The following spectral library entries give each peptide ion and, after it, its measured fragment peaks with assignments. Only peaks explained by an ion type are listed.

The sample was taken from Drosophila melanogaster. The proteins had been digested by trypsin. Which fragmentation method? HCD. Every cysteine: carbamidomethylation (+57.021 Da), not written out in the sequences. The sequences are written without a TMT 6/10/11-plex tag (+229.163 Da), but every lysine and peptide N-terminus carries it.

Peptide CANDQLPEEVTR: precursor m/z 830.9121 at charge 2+
112.087 ... 7 "immonium R-17"
158.093 ... 26 "y1-17"
175.119 ... 79 "y1"
186.088 ... 10 "internal-AN"
199.108 ... 29 "internal-PE-28"
201.123 ... 16 "internal-VT"
227.103 ... 69 "internal-PE"
230.170 ... 72 "cleaved tag"
241.082 ... 6 "internal-EE-18"
244.093 ... 13 "internal-DQ"
259.093 ... 10 "internal-EE"
259.140 ... 25 "y2-17"
276.167 ... 16 "y2"
301.114 ... 14 "internal-AND"
356.145 ... 100 "internal-PEE"
358.135 ... 7 "internal-NDQ"
358.208 ... 8 "y3-17"
362.206 ... 46 "a1"
375.235 ... 26 "y3"
390.200 ... 48 "b1"
429.173 ... 6 "internal-ANDQ"
433.243 ... 13 "a2"
455.214 ... 17 "internal-PEEV"
461.237 ... 21 "b2"
469.229 ... 6 "internal-LPEE"
504.278 ... 29 "y4"
547.286 ... 8 "a3"
575.283 ... 20 "b3"
690.308 ... 100 "b4"
713.345 ... 8 "y6-17"
730.374 ... 24 "y6"
790.373 ... 16 "a5"
818.367 ... 66 "b5"
843.456 ... 9 "y7"
903.456 ... 8 "a6"
931.450 ... 11 "b6"
953.506 ... 9 "y8-18"
954.488 ... 7 "y8-17"
971.518 ... 24 "y8"
1200.585 ... 7 "y10"
1271.622 ... 7 "y11"
Probability: 99%

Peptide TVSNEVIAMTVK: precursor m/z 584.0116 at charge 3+
157.134 ... 2 "internal-IA-28"
173.129 ... 5 "internal-TV-28"
175.091 ... 4 "internal-AM-28"
185.129 ... 4 "internal-IA"
201.124 ... 2 "internal-TV"
203.085 ... 2 "internal-AM"
230.170 ... 26 "cleaved tag"
233.096 ... 3 "internal-MT"
244.093 ... 2 "internal-NE"
331.218 ... 7 "b1"
376.277 ... 50 "y1"
402.291 ... 2 "a2"
430.288 ... 12 "b2"
475.346 ... 26 "y2"
499.310 ... 3 "b3-18"
517.320 ... 9 "b3"
576.393 ... 32 "y3"
603.368 ... 5 "a4"
613.352 ... 3 "b4-18"
631.363 ... 30 "b4"
689.423 ... 3 "y4-18"
707.434 ... 18 "y4"
732.411 ... 21 "a5"
760.406 ... 100 "b5"
778.472 ... 17 "y5"
831.481 ... 7 "a6"
859.475 ... 52 "b6"
891.557 ... 6 "y6"
972.560 ... 7 "b7"
1043.596 ... 3 "b8"
Probability: 99%